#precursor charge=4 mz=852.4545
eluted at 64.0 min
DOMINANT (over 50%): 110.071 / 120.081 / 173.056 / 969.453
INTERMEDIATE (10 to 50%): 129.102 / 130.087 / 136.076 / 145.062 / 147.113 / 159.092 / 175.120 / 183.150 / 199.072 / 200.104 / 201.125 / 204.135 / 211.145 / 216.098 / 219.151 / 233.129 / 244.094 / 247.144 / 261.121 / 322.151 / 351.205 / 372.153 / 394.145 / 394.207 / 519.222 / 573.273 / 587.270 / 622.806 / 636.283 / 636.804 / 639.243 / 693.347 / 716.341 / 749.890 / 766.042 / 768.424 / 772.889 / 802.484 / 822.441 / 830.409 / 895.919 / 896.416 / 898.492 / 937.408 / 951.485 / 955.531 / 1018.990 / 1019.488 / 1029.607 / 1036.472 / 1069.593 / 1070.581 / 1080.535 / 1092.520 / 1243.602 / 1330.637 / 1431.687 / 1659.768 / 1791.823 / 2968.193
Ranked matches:
1. (ac)-AAHDSDLGGAVHVLLLPYPSQGHINPILQFGK (90%)
Modifications: acetylation on the N-terminus | Share of listed intensity explained: 40% | Backbone bonds with an ion: 15 of 31 | Taxon: Triticum aestivum | Observed mass: 3405.789 Da
Annotation: 110.071 [imm(H)], 120.081 [imm(F)], 129.102 [y1-H2O+], 130.087 [y1-NH3+], 136.076 [imm(Y)], 147.113 [y1+], 204.135 [y2+], 322.151 [b3+], 351.205 [y3+], 573.273 [int(PYPSQ)], 587.270 [b12++], 636.804 [b13++], 639.243 [b6+], 693.347 [b14++], 749.890 [b15++], 768.424 [y14++], 802.484 [y7+], 898.492 [y16++], 937.408 [b10+], 1029.607 [y9+], 1036.472 [b11+]
Likely interfering peptide: DGAQFVFMDLTSYEEYRLNEK, 3+, precursor 852.40. Ions: 173.056 [b2+], 244.094 [b3+], 372.153 [b4+], 519.222 [b5+], 1080.535 [y8+], 1243.602 [y9+], 1330.637 [y10+], 1431.687 [y11+]

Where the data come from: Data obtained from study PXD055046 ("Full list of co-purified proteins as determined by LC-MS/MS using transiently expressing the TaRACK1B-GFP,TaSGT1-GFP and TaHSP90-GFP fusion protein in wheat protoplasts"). organism=Triticum aestivum. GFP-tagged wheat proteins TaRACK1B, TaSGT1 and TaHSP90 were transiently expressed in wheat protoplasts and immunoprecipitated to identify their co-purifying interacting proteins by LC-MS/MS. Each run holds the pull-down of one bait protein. Conditions of this sample: material: protoplasts; genotype: transient expression of TaSGT1-GFP; treatment: bait TaSGT1-GFP; time: 16 h after transfection; extract: immunoprecipitation eluate. The proteins underwent trypsin digestion. Acquired with HCD fragmentation.